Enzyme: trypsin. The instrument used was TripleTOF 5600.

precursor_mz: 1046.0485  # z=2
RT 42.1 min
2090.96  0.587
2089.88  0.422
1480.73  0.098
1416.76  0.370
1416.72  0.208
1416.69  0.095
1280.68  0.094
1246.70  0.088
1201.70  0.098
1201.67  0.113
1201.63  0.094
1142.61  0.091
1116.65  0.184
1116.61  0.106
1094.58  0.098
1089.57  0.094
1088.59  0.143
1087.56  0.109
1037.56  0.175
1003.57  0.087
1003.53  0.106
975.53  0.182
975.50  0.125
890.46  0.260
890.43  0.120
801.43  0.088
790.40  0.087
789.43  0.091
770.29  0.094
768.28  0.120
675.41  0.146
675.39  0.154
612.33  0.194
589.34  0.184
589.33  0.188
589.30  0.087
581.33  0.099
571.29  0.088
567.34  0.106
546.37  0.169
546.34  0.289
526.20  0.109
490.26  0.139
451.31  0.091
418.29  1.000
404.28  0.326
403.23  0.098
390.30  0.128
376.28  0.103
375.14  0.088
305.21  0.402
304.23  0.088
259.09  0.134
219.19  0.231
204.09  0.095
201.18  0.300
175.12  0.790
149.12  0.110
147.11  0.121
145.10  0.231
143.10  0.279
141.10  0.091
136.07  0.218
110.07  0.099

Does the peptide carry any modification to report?
Yes, an iTRAQ 8-plex tag on the N-terminus.

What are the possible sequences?
(+304.21)-LQEGNELLTAEVSIDR, 0.90

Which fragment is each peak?
m/z 175.12: y1
m/z 403.23: y3
m/z 490.26: y4
m/z 589.33: y5
m/z 890.46: y8
m/z 1003.53: y9
m/z 1116.61: y10
m/z 1416.72: y13
m/z 418.29: b1
m/z 546.34: b2
m/z 675.39: b3
m/z 975.50: b6
m/z 1088.59: b7
m/z 1201.67: b8
m/z 390.30: a1
m/z 1037.56: prec-NH3^2
m/z 305.21: tag ion

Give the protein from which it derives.
Signal transducer and activator of transcription (STAT2, A0ABI7ZXY7), residues 350 to 365.

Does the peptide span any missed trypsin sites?
It has none.